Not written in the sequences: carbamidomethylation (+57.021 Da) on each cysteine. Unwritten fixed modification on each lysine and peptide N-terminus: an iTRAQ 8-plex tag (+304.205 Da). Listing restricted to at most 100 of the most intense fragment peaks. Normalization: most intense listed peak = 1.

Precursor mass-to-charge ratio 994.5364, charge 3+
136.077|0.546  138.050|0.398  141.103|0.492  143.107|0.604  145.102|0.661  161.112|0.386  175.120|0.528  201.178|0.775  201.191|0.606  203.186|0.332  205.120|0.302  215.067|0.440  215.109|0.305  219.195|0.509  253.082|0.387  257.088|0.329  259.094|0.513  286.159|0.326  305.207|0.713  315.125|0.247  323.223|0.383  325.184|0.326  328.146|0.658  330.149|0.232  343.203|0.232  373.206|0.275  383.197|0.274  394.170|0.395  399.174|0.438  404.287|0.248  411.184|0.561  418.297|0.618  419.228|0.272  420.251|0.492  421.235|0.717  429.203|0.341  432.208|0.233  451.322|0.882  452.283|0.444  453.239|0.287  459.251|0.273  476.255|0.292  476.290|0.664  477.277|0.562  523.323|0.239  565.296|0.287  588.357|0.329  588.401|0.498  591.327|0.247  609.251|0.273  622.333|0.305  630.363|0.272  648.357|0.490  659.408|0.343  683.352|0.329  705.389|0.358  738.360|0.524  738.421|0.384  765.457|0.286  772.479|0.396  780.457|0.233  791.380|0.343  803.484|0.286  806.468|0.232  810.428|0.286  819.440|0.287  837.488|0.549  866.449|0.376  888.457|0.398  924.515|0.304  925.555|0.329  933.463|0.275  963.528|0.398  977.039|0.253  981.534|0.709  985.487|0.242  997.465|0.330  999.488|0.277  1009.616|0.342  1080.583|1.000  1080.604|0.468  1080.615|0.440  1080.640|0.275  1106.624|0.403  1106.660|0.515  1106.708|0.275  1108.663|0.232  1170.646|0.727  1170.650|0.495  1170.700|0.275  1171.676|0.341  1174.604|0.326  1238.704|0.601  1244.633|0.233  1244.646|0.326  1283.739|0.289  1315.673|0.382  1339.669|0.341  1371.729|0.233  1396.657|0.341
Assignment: FATNVSGVYAIGDVIPGPM[+15.9949]LAHK (0.95)
Modified residues: oxidation on M19 | Molecular formula: C122[13C]14H217N33[15N]2O37S | Theoretical neutral mass: 2980.6306 Da | Mass error: -14.5 ppm | Explained intensity: 22% | Bond coverage: 13 of 22 | Residues whose order the peaks leave open: T3-N4, Y9-V14, P16-M19
Peak assignments: y1 +K = 451.32, y2 +H = 588.36, y3 +A = 659.41, y4 +L = 772.48, y8 = 1170.65, y9 +I = 1283.74, b1 +F = 452.28, b2 +A = 523.32, b4 +TN = 738.42, b5 +V = 837.49, b6 +S = 924.52, b7 +G = 981.53, b8 +V = 1080.60, y7-CH4SO = 1009.62, y8-CH4SO = 1106.66, y20-H2O++ = 1170.65, b5-H2O = 819.44, b7-H2O = 963.53, Imm-Y = 136.08

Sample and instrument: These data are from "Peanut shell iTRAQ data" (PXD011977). Organism: Arachis hypogaea. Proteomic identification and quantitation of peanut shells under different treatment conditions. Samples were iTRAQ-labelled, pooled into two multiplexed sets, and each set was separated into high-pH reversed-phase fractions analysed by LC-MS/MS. Sample conditions: run type: fraction series; material: shell; extract: high-pH reversed-phase peptide fraction; itraq channels: mixed treatment conditions. Digestion of the proteins employed trypsin. Data were collected on TripleTOF 5600.